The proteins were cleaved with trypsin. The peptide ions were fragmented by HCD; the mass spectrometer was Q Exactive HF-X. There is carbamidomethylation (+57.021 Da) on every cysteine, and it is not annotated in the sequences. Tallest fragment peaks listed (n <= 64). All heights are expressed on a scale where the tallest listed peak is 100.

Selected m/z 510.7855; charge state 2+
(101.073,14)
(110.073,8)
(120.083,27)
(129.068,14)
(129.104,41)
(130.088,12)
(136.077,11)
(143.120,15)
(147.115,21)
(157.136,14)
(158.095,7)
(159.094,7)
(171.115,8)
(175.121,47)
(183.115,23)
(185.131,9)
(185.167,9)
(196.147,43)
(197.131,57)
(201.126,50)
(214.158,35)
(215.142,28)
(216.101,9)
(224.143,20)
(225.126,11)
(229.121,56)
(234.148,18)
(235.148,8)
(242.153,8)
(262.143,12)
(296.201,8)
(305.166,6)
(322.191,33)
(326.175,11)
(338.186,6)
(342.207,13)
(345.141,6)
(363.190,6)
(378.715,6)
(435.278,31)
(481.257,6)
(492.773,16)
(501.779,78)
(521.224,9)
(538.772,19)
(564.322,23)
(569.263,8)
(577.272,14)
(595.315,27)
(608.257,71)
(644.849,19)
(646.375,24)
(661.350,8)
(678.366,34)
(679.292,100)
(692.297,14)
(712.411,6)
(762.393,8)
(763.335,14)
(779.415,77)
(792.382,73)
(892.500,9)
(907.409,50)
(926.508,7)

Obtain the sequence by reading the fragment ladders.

Precursor m/z = 510.7855, charge = 2+, neutral mass = 1019.556 Da.

y series, read from the C-terminus, beginning at water plus a proton (19.018):
y1 175.121: +156.103 = R
y2 322.191: +147.070 = F
y3 435.278: +113.087 = L/I
y4 564.322: +129.044 = E
y5 678.366: +114.044 = N
y6 779.415: +101.049 = T
y7 892.500: +113.085 = L/I
Gap between the last y ion and the whole peptide (MH+): 128.06 = Q

The spectrum matches QLTNELFR, whose calculated mass is 1019.540 Da. The ladders do not distinguish L from I.

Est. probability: 0.99
Fragment assignments: y1 = 175.121, y2 = 322.191, y3 = 435.278, y4 = 564.322, y5 = 678.366, y6 = 779.415, y7 = 892.500, b2 = 242.153, y1-NH3 = 158.095, y2-NH3 = 305.166, y6-NH3 = 762.393, b2-H2O = 224.143, b2-NH3 = 225.126, b3-NH3 = 326.175, b5-NH3 = 569.263, a1 = 101.073, a2 = 214.158, precursor-H2O 2+ = 501.779, imm. F = 120.083